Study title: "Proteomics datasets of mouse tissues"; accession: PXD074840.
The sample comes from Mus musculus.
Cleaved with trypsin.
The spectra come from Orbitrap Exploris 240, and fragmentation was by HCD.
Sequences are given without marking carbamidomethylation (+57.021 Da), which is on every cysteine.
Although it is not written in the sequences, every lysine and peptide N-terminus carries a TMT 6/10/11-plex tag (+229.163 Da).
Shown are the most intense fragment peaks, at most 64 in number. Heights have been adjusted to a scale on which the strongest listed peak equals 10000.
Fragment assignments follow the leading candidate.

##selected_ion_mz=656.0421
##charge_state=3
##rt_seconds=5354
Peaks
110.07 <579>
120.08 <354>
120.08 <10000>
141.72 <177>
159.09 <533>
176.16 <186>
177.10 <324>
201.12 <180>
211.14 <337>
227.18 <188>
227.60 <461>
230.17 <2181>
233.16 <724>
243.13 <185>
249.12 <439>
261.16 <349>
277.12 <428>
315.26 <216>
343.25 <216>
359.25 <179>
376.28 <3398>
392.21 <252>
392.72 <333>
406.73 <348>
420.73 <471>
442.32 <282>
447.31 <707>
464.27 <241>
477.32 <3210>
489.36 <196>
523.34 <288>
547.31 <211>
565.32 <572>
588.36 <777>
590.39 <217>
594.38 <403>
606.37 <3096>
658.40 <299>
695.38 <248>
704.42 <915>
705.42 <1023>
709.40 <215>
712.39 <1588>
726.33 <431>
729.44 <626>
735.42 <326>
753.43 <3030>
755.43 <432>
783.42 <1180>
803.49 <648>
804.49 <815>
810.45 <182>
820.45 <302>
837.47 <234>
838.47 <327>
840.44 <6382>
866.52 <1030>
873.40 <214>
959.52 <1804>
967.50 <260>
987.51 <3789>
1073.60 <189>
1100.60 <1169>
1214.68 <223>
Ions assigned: {"376.28": "y1+ +K", "477.32": "y2+ +T", "606.37": "y3+ +E", "753.43": "y4+ +F", "866.52": "y5+ +L", "464.27": "b2+ +FS", "565.32": "b3+ +T", "712.39": "b4+ +F", "783.42": "b5+ +A", "840.44": "b6+ +G", "987.51": "b7+ +F", "1100.60": "b8+ +L", "359.25": "y1-NH3+", "588.36": "y3-H2O+", "735.42": "y4-H2O+", "547.31": "b3-H2O+", "755.43": "a5+", "959.52": "a7+", "227.18": "LL internal", "233.16": "FL-CO internal", "249.12": "TF internal", "261.16": "FL internal", "277.12": "FE internal", "120.08": "Imm-F", "230.17": "intact tag"}
Best match: FSTFAGFLLFETK
Estimated probability: 99%
Modified residues: only the fixed ones
Mass error: +1.4 ppm
Matched intensity: 76%
Bonds covered: 11 of 12
Precursor neutral mass: 1965.104 Da